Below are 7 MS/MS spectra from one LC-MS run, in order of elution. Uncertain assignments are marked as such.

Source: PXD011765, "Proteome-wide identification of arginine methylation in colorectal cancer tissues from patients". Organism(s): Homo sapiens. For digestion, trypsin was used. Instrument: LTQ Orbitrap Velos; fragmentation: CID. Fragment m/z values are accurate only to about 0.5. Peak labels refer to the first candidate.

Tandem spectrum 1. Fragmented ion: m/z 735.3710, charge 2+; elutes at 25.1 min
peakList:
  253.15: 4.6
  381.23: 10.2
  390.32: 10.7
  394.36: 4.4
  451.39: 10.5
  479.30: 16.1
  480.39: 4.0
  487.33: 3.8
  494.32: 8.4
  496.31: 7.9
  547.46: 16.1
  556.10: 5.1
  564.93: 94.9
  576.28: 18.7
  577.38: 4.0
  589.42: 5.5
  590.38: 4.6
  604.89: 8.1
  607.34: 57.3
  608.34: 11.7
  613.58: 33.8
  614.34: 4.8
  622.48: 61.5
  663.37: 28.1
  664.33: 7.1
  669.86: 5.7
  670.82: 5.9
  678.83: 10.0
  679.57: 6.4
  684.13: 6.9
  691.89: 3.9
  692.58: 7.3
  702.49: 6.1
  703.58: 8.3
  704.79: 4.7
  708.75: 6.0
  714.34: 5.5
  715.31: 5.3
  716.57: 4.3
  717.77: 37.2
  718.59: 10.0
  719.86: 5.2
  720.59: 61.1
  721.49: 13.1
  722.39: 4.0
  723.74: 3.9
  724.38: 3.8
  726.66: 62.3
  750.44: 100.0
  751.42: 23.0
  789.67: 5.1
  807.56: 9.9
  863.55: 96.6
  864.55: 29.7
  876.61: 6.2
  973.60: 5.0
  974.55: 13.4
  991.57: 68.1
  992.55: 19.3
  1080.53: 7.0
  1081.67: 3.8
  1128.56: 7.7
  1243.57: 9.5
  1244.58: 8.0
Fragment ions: 390.32 y3, 451.39 a4, 479.30 b4, 480.39 b4+i, 496.31 y9²⁺, 564.93 y10²⁺, 576.28 y5, 577.38 y5+i, 589.42 b5-H2O, 607.34 b5, 608.34 b5+i, 613.58 y11-H2O²⁺, 622.48 y11²⁺, 663.37 y6, 664.33 y6+i, 678.83 y12²⁺, 692.58 a6, 702.49 b6-H2O, 720.59 b6, 721.49 b6+i, 726.66 parent-H2O²⁺, 750.44 y7, 751.42 y7+i, 807.56 b7, 863.55 y8, 864.55 y8+i, 876.61 b8-H2O, 973.60 y9-H2O, 974.55 y9-NH3, 991.57 y9, 992.55 y9+i, 1080.53 b10, 1081.67 b10+i, 1128.56 y10, 1243.57 y11, 1244.58 y11+i
First choice: LIDHQISSGENTR [0.99]
Modifications: none
Formula: C60H100N20O23
Explained intensity: 82%
Source protein: SR-related and CTD-associated factor 8 (SCAF8, Q9UPN6)
Observed mass: 1468.727 Da

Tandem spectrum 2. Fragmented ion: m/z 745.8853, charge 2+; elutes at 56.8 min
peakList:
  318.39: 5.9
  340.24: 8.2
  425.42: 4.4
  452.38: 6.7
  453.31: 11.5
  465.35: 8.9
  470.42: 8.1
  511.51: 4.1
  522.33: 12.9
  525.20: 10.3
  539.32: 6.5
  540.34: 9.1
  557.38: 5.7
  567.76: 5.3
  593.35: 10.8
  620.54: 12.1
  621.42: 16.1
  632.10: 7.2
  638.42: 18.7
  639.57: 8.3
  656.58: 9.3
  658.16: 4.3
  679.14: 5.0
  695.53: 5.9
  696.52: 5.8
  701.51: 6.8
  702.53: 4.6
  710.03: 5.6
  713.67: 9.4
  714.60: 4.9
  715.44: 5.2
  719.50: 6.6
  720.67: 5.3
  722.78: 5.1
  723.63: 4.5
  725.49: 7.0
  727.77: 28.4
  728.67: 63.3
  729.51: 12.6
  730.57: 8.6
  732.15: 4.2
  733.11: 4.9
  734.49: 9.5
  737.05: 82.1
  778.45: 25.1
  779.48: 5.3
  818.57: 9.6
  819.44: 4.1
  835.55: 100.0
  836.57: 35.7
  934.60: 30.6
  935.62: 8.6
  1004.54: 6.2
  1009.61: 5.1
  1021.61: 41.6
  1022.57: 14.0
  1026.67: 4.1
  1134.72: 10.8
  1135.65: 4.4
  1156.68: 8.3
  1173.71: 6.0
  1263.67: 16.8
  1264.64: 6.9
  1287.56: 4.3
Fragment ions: 318.39 y3, 340.24 b3-NH3, 452.38 b4-H2O, 453.31 b4-NH3, 465.35 y4, 470.42 b4, 511.51 y10²⁺, 539.32 b5-H2O, 540.34 b5-NH3, 557.38 b5, 593.35 y5, 638.42 b6-H2O, 639.57 b6-H2O+i, 656.58 b6, 695.53 b7-H2O, 737.05 parent-H2O²⁺, 778.45 y7, 779.48 y7+i, 818.57 y8-NH3, 819.44 y8-NH3+i, 835.55 y8, 836.57 y8+i, 934.60 y9, 935.62 y9+i, 1004.54 y10-NH3, 1009.61 b10-NH3, 1021.61 y10, 1022.57 y10+i, 1026.67 b10, 1134.72 y11, 1135.65 y11+i, 1156.68 b11-NH3, 1173.71 b11, 1263.67 y12, 1264.64 y12+i
First choice: QVELSVGGQQFNGK [0.99]
Modifications: none
Formula: C64H103N19O22
Explained intensity: 66%
Source protein: Double-stranded RNA-binding protein Staufen homolog 1 (STAU1, O95793)
Observed mass: 1489.756 Da

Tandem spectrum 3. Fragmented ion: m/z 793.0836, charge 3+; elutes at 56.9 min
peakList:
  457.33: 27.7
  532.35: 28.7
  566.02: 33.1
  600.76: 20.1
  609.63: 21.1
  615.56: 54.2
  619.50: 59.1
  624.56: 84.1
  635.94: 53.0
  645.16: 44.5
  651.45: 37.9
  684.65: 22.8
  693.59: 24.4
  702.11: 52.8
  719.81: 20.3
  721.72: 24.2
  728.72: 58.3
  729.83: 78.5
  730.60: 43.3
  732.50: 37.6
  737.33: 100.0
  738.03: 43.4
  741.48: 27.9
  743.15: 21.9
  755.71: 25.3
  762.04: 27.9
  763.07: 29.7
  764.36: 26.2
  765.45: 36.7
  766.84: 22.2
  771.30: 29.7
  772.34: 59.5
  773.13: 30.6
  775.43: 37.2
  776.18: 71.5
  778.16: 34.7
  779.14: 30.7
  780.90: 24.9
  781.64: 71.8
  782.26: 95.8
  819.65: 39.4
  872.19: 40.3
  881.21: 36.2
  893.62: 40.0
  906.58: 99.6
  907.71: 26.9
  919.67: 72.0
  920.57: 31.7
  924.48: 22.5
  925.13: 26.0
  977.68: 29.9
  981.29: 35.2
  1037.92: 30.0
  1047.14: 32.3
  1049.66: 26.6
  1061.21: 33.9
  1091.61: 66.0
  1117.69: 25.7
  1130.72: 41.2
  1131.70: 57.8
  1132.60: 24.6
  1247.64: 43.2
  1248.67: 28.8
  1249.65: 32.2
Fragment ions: 566.02 b10²⁺, 624.56 y11²⁺, 651.45 y5, 684.65 b13-H2O²⁺, 693.59 b13²⁺, 743.15 b14²⁺, 764.36 y20³⁺, 765.45 y6, 893.62 y7, 919.67 b8, 920.57 b8+i, 981.29 b18²⁺, 1037.92 b19²⁺, 1049.66 y9, 1130.72 b10, 1247.64 y11, 1248.67 y11+i
First choice: STAR[Dimethyl]FTLNPNPTGVQNPHIER [0.30]; else none of these [0.70]
Observed mass: 2376.229 Da

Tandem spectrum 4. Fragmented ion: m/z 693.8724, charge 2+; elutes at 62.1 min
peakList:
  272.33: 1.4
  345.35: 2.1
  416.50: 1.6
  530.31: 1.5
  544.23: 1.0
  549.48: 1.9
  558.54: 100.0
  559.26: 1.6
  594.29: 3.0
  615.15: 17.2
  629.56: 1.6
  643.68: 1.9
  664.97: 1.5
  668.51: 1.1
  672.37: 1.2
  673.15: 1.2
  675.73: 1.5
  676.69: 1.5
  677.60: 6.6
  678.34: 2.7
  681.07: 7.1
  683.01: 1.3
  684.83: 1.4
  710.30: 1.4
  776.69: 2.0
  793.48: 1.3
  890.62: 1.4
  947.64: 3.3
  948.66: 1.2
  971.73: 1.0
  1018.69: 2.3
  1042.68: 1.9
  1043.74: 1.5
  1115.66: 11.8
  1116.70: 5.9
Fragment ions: 345.35 y3, 558.54 y11²⁺, 594.29 b7-NH3, 615.15 y12²⁺, 677.60 y6, 947.64 y9, 948.66 y9+i, 1018.69 y10, 1042.68 b11, 1043.74 b11+i, 1115.66 y11, 1116.70 y11+i
First choice: SALPAGNVFNAPTK [0.99]
Modifications: none
Formula: C62H99N17O19
Explained intensity: 80%
Source protein: SR-related and CTD-associated factor 8 (SCAF8, Q9UPN6)
Observed mass: 1385.730 Da

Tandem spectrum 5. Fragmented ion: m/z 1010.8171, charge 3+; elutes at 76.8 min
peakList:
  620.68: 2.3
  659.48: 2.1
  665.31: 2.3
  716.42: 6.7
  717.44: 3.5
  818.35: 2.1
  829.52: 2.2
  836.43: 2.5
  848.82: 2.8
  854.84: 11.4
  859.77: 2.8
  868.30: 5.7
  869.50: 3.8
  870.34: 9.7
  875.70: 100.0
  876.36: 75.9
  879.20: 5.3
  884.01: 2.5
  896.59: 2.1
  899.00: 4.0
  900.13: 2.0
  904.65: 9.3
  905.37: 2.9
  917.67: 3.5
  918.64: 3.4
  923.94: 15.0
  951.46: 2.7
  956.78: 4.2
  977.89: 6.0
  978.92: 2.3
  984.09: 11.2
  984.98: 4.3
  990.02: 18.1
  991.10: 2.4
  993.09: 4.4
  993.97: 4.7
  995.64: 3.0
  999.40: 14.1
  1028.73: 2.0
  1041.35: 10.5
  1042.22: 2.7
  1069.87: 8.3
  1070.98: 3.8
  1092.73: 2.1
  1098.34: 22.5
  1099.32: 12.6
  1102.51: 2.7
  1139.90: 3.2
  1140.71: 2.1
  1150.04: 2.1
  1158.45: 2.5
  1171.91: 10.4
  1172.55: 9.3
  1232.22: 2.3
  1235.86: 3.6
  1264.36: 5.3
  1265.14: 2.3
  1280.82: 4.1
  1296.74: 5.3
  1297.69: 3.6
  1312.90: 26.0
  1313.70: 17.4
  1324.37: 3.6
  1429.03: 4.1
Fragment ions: 659.48 y6, 716.42 y7, 717.44 y7+i, 829.52 y8, 836.43 b8, 875.70 y26³⁺, 876.36 b9-NH3, 896.59 b18²⁺, 904.65 y27³⁺, 984.09 y18²⁺, 1041.35 y20²⁺, 1069.87 y21²⁺, 1098.34 y22²⁺, 1171.91 y23²⁺, 1235.86 y24²⁺, 1264.36 y25²⁺, 1296.74 y13, 1297.69 y13+i, 1312.90 y26²⁺
First choice: FDGSPGQM[Oxidation]GGGGPLR[Dimethyl]FEGPQGQLGGGC[Carbamidomethyl]PLR [0.85]; else none of these [0.15]
Modifications: oxidation on M8, dimethylation on R15 and carbamidomethylation on C27
Formula: C129H200N40O41S2
Explained intensity: 58%
Source protein: Pre-mRNA cleavage complex 2 protein Pcf11 (PCF11, O94913)
Observed mass: 3029.429 Da

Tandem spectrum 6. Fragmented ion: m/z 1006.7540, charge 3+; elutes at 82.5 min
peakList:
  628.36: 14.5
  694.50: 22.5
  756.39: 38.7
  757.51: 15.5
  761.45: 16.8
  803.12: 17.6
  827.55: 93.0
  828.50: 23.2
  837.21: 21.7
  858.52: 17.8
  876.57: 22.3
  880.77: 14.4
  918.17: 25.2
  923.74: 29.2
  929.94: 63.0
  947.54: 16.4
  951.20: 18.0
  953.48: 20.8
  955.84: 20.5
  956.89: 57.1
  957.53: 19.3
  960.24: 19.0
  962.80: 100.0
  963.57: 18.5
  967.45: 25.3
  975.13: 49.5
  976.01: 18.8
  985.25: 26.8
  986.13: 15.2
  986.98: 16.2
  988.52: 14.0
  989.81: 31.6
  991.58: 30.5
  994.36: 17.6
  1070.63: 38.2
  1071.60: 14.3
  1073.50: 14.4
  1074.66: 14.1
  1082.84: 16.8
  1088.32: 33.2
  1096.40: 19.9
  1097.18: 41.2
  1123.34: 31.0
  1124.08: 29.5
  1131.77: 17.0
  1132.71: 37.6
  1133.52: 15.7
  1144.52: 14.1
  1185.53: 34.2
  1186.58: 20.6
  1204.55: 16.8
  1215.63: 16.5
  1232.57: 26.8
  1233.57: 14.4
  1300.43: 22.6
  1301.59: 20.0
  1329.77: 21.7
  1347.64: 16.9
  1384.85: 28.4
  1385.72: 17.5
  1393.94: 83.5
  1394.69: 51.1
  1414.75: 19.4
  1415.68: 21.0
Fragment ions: 628.36 y5, 756.39 y7, 757.51 y7+i, 803.12 b13²⁺, 827.55 y8, 828.50 y8+i, 858.52 b7-H2O, 876.57 b7, 962.80 b25³⁺, 975.13 b16²⁺, 991.58 b8, 1070.63 y10, 1071.60 y10+i, 1096.40 b18²⁺, 1185.53 y11, 1186.58 y11+i, 1215.63 b10-NH3, 1232.57 b10, 1233.57 b10+i, 1300.43 y12, 1301.59 y12+i, 1347.64 b11, 1393.94 b24²⁺, 1414.75 y13, 1415.68 y13+i
First choice: EDNLKEFDQLDQENDDGWAGAHEEVD [0.90]
Modifications: none
Formula: C126H180N34O53
Explained intensity: 45%
Source protein: Protein PRRC2A (PRRC2A, P48634)
Observed mass: 3017.240 Da

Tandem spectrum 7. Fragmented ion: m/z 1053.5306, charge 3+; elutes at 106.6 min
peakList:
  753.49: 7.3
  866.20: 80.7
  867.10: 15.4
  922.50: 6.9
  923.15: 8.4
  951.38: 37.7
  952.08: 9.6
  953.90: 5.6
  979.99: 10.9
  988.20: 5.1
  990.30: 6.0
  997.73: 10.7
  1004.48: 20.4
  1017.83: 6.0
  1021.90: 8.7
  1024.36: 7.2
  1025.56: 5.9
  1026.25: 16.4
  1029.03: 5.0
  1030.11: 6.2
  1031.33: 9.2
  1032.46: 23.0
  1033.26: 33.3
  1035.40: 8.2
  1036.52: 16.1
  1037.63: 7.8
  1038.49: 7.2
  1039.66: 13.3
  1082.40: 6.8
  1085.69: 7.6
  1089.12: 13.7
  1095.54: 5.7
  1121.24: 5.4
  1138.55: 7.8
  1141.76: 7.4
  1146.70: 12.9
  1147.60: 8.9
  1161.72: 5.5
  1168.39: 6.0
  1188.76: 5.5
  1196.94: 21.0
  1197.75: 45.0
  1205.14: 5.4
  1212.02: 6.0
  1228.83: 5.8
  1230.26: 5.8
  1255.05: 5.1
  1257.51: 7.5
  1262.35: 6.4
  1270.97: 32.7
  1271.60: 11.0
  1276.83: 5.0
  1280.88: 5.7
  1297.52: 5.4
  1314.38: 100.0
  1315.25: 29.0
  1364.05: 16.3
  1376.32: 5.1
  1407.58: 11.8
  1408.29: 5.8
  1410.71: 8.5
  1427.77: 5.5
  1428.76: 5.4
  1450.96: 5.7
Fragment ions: 866.20 y15²⁺, 922.50 y16²⁺, 951.38 y17²⁺, 1032.46 y18²⁺, 1089.12 y19²⁺, 1146.70 y20²⁺, 1196.94 y21²⁺, 1257.51 b12, 1270.97 y22²⁺, 1271.60 b24²⁺, 1314.38 y23²⁺, 1364.05 y24²⁺, 1407.58 y25²⁺, 1427.77 b14, 1428.76 b14+i, 1450.96 y26²⁺
First choice: GSLSSVSFTDIYGLPQYEKPDAEGSQLLR isolated at M+1 [0.98]
Modifications: none
Formula: C140H217N35O48
Explained intensity: 46%
Source protein: Protein WWC3 (WWC3, Q9ULE0)
Observed mass: 3157.570 Da (M+1 peak)